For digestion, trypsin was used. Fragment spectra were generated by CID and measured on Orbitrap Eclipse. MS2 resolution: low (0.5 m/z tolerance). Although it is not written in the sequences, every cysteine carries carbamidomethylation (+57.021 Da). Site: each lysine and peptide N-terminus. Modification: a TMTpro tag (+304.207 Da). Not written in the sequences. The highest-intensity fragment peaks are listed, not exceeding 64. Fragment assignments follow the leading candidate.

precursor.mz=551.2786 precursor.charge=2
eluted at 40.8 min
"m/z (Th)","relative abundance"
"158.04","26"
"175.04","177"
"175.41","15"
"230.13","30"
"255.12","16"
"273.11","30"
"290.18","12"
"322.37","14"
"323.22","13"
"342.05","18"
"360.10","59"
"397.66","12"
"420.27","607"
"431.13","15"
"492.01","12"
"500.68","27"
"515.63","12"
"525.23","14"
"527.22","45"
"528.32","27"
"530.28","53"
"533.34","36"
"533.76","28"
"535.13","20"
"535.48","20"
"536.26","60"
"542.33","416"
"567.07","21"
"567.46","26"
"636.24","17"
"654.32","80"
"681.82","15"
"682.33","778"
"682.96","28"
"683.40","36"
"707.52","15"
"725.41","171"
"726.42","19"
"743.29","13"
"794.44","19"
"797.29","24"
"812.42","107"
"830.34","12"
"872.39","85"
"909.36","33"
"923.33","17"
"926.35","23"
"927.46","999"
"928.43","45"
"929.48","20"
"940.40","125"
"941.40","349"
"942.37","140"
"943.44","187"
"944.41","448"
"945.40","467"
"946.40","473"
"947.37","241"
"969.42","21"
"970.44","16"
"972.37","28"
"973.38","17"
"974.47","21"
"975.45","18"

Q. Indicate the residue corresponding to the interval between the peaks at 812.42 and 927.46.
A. It works out to 115.04, which fits aspartate (D) (residue mass 115.03).

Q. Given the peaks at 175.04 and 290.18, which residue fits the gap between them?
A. The residue mass of aspartate (D) is 115.03, which matches the gap of 115.14.

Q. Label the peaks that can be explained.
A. 158.04 is y1-NH3; 175.04 is y1; 273.11 is y2-NH3; 290.18 is y2; 360.10 is y3-NH3; 420.27 is b1; 535.13 is y5; 542.33 is parent-H2O(2+); 567.46 is b2; 654.32 is b3; 682.33 is y6; 725.41 is b4; 726.42 is b4 13C; 812.42 is b5; 909.36 is b6-H2O; 927.46 is b6; 928.43 is b6 13C

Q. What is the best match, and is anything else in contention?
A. DFSASDR (confidence 0.99)

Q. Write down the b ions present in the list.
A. b1, b2, b3, b4, b5 and b6.

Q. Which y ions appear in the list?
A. y1, y2, y5 and y6.